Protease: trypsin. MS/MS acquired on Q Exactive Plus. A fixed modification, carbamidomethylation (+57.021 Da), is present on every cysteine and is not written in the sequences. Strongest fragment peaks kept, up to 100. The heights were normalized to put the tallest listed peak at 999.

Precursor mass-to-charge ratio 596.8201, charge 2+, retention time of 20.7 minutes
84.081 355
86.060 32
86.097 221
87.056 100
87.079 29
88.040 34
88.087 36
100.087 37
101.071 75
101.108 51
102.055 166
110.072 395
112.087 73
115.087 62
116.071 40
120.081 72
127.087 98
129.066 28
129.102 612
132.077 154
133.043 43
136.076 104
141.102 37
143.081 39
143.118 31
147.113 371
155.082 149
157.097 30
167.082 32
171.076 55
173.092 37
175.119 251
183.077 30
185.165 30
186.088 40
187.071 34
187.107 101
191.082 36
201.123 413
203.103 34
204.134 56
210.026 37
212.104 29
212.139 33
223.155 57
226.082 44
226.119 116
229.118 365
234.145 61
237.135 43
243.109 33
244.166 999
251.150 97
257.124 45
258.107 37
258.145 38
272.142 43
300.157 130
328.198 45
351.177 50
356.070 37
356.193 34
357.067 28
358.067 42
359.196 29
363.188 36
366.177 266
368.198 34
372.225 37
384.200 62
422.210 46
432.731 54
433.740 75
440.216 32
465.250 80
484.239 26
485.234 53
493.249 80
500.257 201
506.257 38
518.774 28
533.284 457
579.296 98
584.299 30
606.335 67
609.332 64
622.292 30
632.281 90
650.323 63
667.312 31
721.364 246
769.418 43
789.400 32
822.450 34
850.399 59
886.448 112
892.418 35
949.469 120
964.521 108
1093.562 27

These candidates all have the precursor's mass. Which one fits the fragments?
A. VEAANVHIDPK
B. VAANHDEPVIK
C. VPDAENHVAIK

Option A: VEAANVHIDPK.

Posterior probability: 99%
Peak identities:
* 84.081 = imm K-NH3
* 86.097 = imm L/I
* 87.056 = imm N
* 88.040 = imm D
* 101.108 = imm K
* 102.055 = imm E
* 110.072 = imm H
* 129.102 = y_1-H2O
* 147.113 = y_1
* 201.123 = a_2
* 229.118 = b_2
* 244.166 = y_2
* 257.124 = int AAN
* 300.157 = b_3
* 351.177 = int NVH
* 356.193 = int AANV
* 359.196 = y_3
* 366.177 = int HID
* 485.234 = b_5
* 584.299 = b_6
* 609.332 = y_5
* 721.364 = b_7
* 822.450 = y_7
* 949.469 = b_9
* 964.521 = y_9
* 1093.562 = y_10